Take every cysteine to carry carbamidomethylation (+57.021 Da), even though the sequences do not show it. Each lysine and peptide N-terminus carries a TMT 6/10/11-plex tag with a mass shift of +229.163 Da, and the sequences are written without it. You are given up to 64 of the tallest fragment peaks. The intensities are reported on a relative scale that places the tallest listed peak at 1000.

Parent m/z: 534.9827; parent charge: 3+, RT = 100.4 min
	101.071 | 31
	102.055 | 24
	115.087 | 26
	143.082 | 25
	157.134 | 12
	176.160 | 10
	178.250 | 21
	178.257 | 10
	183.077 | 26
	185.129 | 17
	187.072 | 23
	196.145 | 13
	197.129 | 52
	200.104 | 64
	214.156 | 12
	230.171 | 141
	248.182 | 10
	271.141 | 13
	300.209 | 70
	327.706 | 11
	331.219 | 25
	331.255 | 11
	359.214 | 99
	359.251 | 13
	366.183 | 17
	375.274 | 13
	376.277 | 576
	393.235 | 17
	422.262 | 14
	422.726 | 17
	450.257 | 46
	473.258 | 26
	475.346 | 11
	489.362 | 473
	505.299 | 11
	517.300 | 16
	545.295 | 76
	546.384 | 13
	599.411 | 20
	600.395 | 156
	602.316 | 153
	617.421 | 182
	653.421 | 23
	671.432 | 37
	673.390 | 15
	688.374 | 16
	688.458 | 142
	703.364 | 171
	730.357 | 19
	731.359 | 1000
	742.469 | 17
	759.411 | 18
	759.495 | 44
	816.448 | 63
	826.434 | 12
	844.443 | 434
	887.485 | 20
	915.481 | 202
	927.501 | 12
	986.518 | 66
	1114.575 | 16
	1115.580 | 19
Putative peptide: EWGELAAQLK - almost certain
Share of listed intensity explained: 89% | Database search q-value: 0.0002 | Observed mass: 1601.926 Da
Assignments:
Q immonium 101.071
E immonium 102.055
int(AA-CO) 115.087
int(AA) 143.082
int(LA-CO) 157.134
int(LA) 185.129
int(GE) 187.072
int(AQ) 200.104
tag ion 230.171
int(AAQ) 271.141
a1 331.219
b1 359.214
y1-NH3 359.251
y1 376.277
y2 489.362
a2 517.300
b2 545.295
y3-H2O 599.411
y3-NH3 600.395
b3 602.316
y3 617.421
y4-NH3 671.432
y4 688.458
a4 703.364
b4 731.359
y5-NH3 742.469
y5 759.495
a5 816.448
b5-H2O 826.434
b5 844.443
a6 887.485
b6 915.481
b7 986.518
b8 1114.575
b8 isotope 1115.580

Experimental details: The sample under study is from Desulfitobacterium hafniense DCB-2. Experimental condition: strain: DCB-2; material: cells; extract: OFF-Gel peptide fraction; fraction: 02. Protease for the digest: trypsin. Tandem mass spectra were obtained on Orbitrap Fusion Lumos by means of HCD fragmentation.